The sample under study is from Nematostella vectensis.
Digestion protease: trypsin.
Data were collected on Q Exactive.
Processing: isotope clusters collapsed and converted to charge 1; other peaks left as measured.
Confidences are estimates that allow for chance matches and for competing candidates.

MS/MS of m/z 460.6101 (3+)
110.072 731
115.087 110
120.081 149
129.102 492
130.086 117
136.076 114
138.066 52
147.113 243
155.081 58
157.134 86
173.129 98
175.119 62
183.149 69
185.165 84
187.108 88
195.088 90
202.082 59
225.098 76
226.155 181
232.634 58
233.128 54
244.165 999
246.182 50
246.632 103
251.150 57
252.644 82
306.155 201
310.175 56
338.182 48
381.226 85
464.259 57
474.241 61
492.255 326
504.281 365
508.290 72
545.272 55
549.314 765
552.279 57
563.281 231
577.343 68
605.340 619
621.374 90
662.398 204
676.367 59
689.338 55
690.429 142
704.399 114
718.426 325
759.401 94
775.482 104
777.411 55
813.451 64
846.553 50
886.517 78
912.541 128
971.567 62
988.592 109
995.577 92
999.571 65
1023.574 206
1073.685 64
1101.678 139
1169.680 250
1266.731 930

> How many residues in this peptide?
It has 13 residues.

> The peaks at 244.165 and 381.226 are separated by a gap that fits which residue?
Difference 137.061, in line with histidine (H) (residue mass 137.059).

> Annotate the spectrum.
y2: 244.165
y12: 1266.731
y5: 549.314
H immonium: 110.072
b6: 605.340
y1-H2O: 129.102
PGLSH internal: 492.255
b7: 718.426
y11: 1169.680
y1: 147.113
y6: 662.398
PAH internal: 306.155
y2-H2O: 226.155
a7: 690.429
y8: 912.541
y1-NH3: 130.086
y7: 775.482
y3: 381.226
SH internal: 225.098
a2: 183.149
a6: 577.343
y9: 999.571
PG internal: 155.081
HL internal: 251.150
LSH internal: 338.182

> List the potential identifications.
1. IPGLSHLLPAHPK | near certain

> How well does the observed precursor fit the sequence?
That is an error of 0.0 ppm, since the calculated m/z is 460.6101.

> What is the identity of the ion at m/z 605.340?
For m/z 605.340, the assignment is b6: the first 6 residues (IPGLSH), charge 1+.

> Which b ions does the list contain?
b6 and b7.

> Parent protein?
Uncharacterized protein (NEMVEDRAFT_v1g240344, A7RS81), residues 158 to 170 (shared; other genes: 1).